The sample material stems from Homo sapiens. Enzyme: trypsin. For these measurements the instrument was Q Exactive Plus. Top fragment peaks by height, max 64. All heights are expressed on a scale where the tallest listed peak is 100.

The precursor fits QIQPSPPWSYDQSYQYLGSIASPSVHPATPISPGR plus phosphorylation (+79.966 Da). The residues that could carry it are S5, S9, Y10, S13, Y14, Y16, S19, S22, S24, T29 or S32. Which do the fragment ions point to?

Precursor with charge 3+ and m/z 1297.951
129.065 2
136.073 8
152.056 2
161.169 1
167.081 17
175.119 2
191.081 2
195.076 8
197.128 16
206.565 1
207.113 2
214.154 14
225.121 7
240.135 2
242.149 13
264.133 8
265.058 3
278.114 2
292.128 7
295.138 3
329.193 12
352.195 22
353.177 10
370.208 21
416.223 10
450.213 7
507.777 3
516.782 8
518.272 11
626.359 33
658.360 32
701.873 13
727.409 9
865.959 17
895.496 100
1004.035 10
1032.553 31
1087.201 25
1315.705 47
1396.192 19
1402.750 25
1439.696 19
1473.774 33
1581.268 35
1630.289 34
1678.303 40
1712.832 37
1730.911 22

The modified residue is S5: QIQPS[Phospho]PPWSYDQSYQYLGSIASPSVHPATPISPGR. y27 2+ at 1439.696 and y29 2+ at 1581.268 can be matched with the modification on S5, but not with it on S9. y26 2+ at 1396.192, y27 2+ at 1439.696 and y29 2+ at 1581.268 can be matched with the modification on S5, but not with it on Y10. With the modification on S5 there is a fit to y26 2+ at 1396.192, y27 2+ at 1439.696 and y29 2+ at 1581.268; with it on S13 there is not.

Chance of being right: 98%
Ions assigned: 136.07 Y immonium; 175.12 y1; 214.15 a2; 225.12 b2-NH3; 242.15 b2; 264.13 internal-YQ-CO; 265.06 internal-PS[Phospho]; 292.13 internal-YQ; 329.19 y3; 352.20 b3-H2O; 353.18 b3-NH3; 370.21 b3; 416.22 y4; 507.78 y10-H2O 2+; 516.78 y10 2+; 518.27 internal-PSVHP; 626.36 y6; 658.36 y13 2+; 701.87 y14 2+; 727.41 y7; 865.96 y18 2+; 895.50 y9; 1004.04 y20 2+; 1032.55 y10; 1315.71 y13; 1396.19 y26 2+; 1402.75 y14; 1439.70 y27 2+; 1473.77 y15; 1581.27 y29 2+; 1712.83 y32-H3PO4 2+; 1730.91 y18